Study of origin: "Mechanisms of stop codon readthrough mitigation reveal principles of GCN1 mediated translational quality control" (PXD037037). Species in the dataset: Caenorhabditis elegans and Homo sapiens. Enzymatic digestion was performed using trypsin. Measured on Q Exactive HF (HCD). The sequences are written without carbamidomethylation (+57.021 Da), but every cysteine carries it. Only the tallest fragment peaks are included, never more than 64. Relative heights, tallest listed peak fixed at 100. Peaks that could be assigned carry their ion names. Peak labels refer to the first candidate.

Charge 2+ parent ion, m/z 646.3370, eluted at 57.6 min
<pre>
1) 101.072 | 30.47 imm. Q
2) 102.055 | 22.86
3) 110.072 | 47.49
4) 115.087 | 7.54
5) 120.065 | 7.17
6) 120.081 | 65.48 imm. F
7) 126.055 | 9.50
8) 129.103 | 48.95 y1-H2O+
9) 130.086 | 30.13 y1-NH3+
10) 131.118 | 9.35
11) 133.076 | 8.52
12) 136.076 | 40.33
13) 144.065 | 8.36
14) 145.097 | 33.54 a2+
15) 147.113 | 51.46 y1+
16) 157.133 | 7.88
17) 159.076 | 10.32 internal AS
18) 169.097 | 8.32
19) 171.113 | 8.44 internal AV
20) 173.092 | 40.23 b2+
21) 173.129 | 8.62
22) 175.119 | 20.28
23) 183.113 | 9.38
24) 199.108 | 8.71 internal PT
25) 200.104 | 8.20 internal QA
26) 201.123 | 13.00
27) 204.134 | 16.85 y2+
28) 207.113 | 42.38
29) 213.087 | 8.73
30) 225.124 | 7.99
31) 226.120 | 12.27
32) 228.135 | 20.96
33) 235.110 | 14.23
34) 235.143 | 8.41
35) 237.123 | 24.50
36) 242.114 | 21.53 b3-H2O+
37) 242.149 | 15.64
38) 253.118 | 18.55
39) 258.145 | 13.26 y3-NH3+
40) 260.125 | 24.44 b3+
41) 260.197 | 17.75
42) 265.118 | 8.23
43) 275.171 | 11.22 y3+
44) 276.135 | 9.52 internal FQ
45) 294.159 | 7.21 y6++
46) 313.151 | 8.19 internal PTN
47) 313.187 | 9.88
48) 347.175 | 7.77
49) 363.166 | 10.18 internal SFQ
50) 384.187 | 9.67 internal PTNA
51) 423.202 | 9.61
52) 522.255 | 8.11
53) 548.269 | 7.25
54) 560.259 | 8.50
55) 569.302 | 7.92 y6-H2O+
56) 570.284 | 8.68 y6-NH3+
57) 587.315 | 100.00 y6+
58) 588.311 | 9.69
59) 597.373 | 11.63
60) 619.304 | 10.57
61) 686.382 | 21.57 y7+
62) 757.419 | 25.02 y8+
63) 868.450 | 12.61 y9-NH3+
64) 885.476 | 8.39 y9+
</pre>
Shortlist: {"TASFQAVPTNAGK": "firm, 99%"}
Elemental formula: C56H90N16O19
Calculated monoisotopic mass: 1290.6568 Da
Share of listed intensity explained: 56%
Bonds covered: 9 of 12
Source protein: KASH (Klarsicht/ANC-1/Syne Homology) Domain Protein (kdp-1, Q95PZ1)
Residues the ladder does not order: T1-A2, P8-N10